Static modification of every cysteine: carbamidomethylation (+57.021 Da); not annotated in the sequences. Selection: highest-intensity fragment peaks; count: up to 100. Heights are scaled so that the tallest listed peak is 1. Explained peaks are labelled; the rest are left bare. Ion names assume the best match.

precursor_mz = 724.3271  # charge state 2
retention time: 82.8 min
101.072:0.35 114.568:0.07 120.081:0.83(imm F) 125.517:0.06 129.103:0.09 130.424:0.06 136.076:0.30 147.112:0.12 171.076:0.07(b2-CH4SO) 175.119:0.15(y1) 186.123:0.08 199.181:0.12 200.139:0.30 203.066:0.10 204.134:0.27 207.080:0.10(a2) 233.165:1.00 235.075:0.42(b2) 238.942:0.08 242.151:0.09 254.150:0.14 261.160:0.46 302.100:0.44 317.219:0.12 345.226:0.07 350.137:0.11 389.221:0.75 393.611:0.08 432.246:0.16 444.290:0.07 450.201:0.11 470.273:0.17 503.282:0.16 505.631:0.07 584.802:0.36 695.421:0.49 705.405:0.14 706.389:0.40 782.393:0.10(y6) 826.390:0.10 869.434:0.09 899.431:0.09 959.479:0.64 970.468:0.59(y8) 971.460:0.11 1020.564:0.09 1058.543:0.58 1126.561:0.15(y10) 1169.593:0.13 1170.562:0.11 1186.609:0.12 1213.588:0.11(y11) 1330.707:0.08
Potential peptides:
* M(ox)SSGVTSFSELMR [highly likely, 90%]
Calculated monoisotopic mass: 1446.6483 Da
Precursor mass error: -6.0 ppm
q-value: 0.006
Source protein: GntR family transcriptional regulator (BSQ49_02675, A0A3S6QSF1)
Location: 77-89
Species: Liquorilactobacillus hordei
Neutral mass: 1446.640 Da

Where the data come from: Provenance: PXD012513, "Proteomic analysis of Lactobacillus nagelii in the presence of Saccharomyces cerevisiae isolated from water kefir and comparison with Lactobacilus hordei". Experimental condition: organism: Liquorilactobacillus hordei; strain: TMW 1.1822; material: whole culture cells; treatment: none (single culture); time: 10 hour; medium: water kefir medium. Protease used: trypsin. Measured on Q Exactive HF (HCD).